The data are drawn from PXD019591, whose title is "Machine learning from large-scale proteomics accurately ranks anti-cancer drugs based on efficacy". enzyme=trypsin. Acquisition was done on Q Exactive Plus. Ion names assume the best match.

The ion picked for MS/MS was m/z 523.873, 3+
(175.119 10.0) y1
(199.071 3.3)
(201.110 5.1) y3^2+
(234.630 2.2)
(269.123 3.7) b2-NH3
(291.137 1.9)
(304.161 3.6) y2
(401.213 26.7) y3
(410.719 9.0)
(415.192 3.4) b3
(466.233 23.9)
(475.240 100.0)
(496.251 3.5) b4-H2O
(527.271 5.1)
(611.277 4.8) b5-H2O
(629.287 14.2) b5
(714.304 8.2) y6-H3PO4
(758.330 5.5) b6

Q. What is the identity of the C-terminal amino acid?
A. The residue is arginine (R).

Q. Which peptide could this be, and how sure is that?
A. EREVDEDS(+79.97)EPER [0.99]

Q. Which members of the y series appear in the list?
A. y1, y2 and y3.